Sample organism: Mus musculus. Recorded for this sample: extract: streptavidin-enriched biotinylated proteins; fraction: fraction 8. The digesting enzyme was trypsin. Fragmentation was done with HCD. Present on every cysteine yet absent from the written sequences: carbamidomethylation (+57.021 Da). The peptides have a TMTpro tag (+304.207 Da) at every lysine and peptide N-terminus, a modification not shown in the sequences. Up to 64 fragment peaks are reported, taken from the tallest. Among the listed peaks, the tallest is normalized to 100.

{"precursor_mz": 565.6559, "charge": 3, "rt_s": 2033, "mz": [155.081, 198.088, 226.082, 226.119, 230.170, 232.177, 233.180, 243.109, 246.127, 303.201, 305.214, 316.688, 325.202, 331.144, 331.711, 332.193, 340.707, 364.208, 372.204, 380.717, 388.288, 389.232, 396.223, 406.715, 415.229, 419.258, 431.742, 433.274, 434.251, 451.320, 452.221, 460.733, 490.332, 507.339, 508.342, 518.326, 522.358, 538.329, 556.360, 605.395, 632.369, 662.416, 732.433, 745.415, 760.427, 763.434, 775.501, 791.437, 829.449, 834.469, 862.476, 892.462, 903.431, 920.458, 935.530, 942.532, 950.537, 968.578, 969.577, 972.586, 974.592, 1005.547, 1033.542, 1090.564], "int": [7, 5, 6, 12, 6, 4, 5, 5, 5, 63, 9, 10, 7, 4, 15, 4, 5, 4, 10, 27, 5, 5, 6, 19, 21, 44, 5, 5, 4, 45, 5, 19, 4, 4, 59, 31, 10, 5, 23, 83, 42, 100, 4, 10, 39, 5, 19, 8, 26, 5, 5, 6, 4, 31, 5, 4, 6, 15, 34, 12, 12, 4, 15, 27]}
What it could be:
1. NVNQCLGPGK 99%
Formula: C60[13C]14H125N17[15N]4O21S | Calculated monoisotopic mass: 1693.9431 Da | Precursor mass error: +1.7 ppm | Cleavages seen: 9 of 9 | Organism: Mus musculus | Precursor neutral mass: 1693.946 Da | Order not fixed by the main ion series: none
Marked peaks: GP internal at 155.08, NQ internal at 243.11, y3²⁺ at 303.20, tag ion at 305.21, CLG internal at 331.14, y4²⁺ at 331.71, b1 at 419.26, y1 at 451.32, a2 at 490.33, y2 at 508.34, b2 at 518.33, y3 at 605.40, b3 at 632.37, y4 at 662.42, a4 at 732.43, b4 at 760.43, y5 at 775.50, a5 at 892.46, b5-NH3 at 903.43, b5 at 920.46, y6 at 935.53, a6 at 1005.55, b6 at 1033.54, b7 at 1090.56